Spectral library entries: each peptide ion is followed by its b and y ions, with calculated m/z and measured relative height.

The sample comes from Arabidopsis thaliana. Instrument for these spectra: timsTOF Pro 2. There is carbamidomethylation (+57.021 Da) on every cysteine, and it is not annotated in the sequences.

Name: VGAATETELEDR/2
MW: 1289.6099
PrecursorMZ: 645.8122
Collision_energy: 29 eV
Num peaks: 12
228.134 48 b3
299.171 64 b4
419.188 31 y3
532.273 76 y4
661.315 45 y5
762.363 57 y6
872.436 34 b9
891.405 100 y7
992.453 92 y8
1063.490 78 y9
1134.527 58 y10
1191.549 37 y11

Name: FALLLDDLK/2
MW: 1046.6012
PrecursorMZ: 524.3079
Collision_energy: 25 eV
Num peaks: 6
219.113 64 b2
490.251 100 y4
603.335 39 y5
716.419 77 y6
829.503 80 y7
900.540 99 y8

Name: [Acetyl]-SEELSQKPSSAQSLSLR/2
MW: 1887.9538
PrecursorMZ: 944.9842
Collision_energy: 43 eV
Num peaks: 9
375.235 34 y3
501.219 100 b4
575.351 45 y5
588.251 71 b5
774.447 72 y7
1045.564 98 y10
1173.659 38 y11
1301.717 16 y12
1514.733 28 b14

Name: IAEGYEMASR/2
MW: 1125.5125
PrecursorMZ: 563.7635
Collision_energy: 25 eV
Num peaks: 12
314.171 8 b3
333.188 54 y3
371.193 26 b4
464.229 24 y4
534.256 23 b5
593.271 28 y5
756.334 23 y6
794.339 20 b7
813.356 86 y7
865.376 19 b8
942.399 100 y8
1013.436 52 y9

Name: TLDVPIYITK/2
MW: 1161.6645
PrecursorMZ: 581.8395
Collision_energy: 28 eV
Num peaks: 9
215.139 100 b2
248.160 51 y2
330.166 95 b3
361.245 69 y3
524.308 48 y4
734.445 95 y6
833.513 56 y7
948.540 88 y8
1061.624 26 y9

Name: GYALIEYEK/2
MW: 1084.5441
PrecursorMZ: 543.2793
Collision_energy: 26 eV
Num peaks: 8
221.092 33 b2
292.129 100 b3
405.213 79 b4
439.219 71 y3
568.261 76 y4
681.345 72 y5
794.429 96 y6
865.467 81 y7

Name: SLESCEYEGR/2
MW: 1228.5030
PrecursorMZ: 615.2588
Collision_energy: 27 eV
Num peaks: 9
232.140 100 y2
330.166 47 b3
361.183 59 y3
524.246 56 y4
653.289 42 y5
706.271 28 b6
813.320 77 y6
900.352 32 y7
1029.394 57 y8

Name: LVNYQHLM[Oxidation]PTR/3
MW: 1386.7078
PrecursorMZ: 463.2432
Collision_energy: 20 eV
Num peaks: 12
327.203 73 b3
373.219 100 y3
385.703 51 y6(2+)
520.255 34 y4
531.263 90 y8(2+)
588.285 80 y9(2+)
607.305 39 b10(2+)
633.339 66 y5
637.819 88 y10(2+)
770.398 95 y6
898.456 50 y7
1175.563 89 y9

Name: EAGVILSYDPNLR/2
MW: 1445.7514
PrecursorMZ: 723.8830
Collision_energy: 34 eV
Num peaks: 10
258.108 46 b3
357.177 57 b4
470.261 100 b5
499.299 77 y4
583.345 52 b6
614.326 53 y5
777.389 50 y6
864.421 56 y7
977.505 63 y8
1090.589 49 y9